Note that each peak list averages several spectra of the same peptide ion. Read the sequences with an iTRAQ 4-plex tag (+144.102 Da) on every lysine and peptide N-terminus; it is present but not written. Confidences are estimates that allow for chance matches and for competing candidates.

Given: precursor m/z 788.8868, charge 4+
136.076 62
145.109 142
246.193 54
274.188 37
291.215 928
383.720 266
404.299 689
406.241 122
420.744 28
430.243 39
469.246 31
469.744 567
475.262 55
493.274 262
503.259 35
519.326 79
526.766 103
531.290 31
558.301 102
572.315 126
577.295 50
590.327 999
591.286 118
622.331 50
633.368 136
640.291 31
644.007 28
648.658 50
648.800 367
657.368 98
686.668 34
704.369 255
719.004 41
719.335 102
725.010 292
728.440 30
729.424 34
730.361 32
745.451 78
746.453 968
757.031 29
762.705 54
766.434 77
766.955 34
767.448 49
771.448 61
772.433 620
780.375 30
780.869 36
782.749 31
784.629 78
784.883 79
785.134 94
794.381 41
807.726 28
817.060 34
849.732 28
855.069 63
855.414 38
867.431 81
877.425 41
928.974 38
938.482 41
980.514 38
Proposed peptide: FSKDGDNEDFNNKNDLYNPSDK
Estimated probability: 0.99
Calculated monoisotopic mass: 3151.5182 Da | Bonds covered: 14 of 21 | Order not shown by the fragments: F1-D4, G5-D6, F10-K13
Fragment assignments: 590.327 [y4], 291.215 [y1], 469.744 [b6 2+], 648.800 [b9 2+], 725.010 [b15 3+], 383.720 [b4 2+], 493.274 [y3], 704.369 [y5], 145.109 [intact tag], 572.315 [y4-H2O], 406.241 [y2], 591.286 [b8 2+], 526.766 [b7 2+], 785.134 [precursor-NH3 4+ 2nd isotope], 867.431 [y6], 784.883 [precursor-NH3 4+ isotope], 784.629 [precursor-NH3 4+], 766.434 [b4], 855.069 [b18 3+], 136.076 [immonium Y], 475.262 [y3-H2O], 762.705 [b16 3+], 648.658 [b13 3+], 767.448 [b4 isotope], 938.482 [b6], 980.514 [y7], 855.414 [b18 3+ isotope], 928.974 [y13 2+], 274.188 [y1-NH3], 817.060 [b17 3+], 686.668 [b14 3+], 640.291 [b9-NH3 2+]

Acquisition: Sample species: Plasmodium falciparum. The technique used to fragment the peptides was HCD.